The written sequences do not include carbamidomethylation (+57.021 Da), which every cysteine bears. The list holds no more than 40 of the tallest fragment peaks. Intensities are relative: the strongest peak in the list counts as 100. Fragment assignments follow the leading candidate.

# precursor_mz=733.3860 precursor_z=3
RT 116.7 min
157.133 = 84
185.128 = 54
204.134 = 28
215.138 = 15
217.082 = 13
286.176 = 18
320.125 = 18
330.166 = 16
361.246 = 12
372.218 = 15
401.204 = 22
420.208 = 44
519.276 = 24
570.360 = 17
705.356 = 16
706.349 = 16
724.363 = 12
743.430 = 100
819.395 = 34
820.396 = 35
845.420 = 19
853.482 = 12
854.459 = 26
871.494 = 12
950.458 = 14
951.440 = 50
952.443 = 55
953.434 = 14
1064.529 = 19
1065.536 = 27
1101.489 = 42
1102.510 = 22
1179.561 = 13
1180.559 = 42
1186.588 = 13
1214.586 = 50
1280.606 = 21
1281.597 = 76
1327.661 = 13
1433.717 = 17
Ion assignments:
m/z 320.125: b3
m/z 361.246: y3
m/z 372.218: y7^2
m/z 743.430: y7
m/z 853.482: y8-18
m/z 854.459: y8-17
m/z 871.494: y8
m/z 1101.489: b10
m/z 1186.588: a11
m/z 1214.586: b11
m/z 1327.661: b12
Sequence: DGFLTEHGPFLIQPDGITLK, very likely, 90%
Modifications: none | Mass error: -2.6 ppm | Share of listed intensity explained: 27% | Observed mass: 2197.136 Da | Residues whose order the peaks leave open: D1-F3, L4-F10, P14-I17, T18-K20

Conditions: Sample source (organism): Cricetulus griseus. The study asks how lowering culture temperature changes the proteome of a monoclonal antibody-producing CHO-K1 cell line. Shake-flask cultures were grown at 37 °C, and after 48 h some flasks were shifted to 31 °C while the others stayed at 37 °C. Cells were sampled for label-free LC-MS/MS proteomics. Conditions of this sample: strain: CHO-K1 (monoclonal antibody producing); material: cells; medium: SFM-II; treatment: 37 °C (no shift). Proteolytic enzyme: trypsin. Data were collected with HCD fragmentation on Orbitrap Eclipse.